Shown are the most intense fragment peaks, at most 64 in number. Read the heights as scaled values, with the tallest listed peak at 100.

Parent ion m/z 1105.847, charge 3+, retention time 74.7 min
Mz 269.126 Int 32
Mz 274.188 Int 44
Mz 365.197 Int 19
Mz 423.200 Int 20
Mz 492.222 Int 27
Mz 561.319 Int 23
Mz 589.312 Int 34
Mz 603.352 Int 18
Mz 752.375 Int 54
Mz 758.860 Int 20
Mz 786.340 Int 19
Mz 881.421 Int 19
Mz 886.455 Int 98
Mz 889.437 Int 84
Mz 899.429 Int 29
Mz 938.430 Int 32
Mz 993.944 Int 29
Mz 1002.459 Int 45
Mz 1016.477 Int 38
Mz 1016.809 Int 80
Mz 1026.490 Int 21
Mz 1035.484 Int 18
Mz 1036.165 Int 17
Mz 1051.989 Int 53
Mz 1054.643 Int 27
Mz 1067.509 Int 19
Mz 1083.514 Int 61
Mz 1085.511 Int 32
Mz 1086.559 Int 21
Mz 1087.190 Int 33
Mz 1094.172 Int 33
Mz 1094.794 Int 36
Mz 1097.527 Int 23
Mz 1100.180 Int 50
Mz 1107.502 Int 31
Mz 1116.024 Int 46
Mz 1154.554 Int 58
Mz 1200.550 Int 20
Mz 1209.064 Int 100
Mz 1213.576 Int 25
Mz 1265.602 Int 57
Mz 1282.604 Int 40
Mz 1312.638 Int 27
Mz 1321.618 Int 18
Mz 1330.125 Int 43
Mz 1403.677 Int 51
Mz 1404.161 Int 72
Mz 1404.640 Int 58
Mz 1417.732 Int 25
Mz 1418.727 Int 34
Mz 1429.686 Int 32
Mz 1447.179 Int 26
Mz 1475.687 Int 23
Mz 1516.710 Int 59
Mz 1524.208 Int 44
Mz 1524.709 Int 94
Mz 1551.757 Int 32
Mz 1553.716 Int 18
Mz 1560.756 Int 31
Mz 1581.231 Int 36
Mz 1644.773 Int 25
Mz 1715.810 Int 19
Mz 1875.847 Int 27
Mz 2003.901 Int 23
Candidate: GPGGPGSFELWQVQC(+57.02)AQSFQAGHHYWEVR
Assignment confidence: almost certain
Alternatives: none
Theoretical neutral mass: 3314.5104 Da
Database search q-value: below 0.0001
Protein: E3 ubiquitin-protein ligase TRIM65 (TRIM65, Q6PJ69)
Protein's organism: Homo sapiens
Precursor neutral mass: 3314.519 Da
Stretches of unproven order: G1-P2, S7-F8, W26-E27, V28-R29
Identified fragments: y2 (274.188), y4 (589.312), y5 (752.375), y6 (889.437), y7 (1026.490), y8 (1083.514), y9 (1154.554), y10 (1282.604), y11 (1429.686), y12 (1516.710), y12^2 (758.860), y13 (1644.773), y14 (1715.810), y15 (1875.847), y15^2 (938.430), y16 (2003.901), y16^2 (1002.459), y17^2 (1051.989), y18^2 (1116.024), y19^2 (1209.064), y20^2 (1265.602), y21^2 (1330.125), y23^2 (1447.179), y24^2 (1475.687), y25^2 (1524.208), y26^3 (1035.484), y27^2 (1581.231), b4 (269.126), b6 (423.200), b9 (786.340), b10 (899.429), b11 (1085.511), b12 (1213.576), b13 (1312.638), y16-NH3^2 (993.944), y18-NH3^2 (1107.502), y19-NH3^2 (1200.550), y21-NH3^2 (1321.618), b7-H2O (492.222), b10-H2O (881.421), b11-H2O (1067.509), prec-NH3^3 (1100.180), y25^2+i (1524.709)

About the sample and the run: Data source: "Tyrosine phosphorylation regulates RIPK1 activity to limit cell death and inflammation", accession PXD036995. Origin (species): Homo sapiens. Sample conditions: strain: HEK293T; material: cells; genotype: overexpression of Flag-tagged human RIPK1; treatment: anti-Flag pull-down of Flag-RIPK1; extract: anti-Flag immunoprecipitate, in-gel tryptic digest. enzyme=trypsin. These are HCD spectra acquired on Orbitrap Fusion.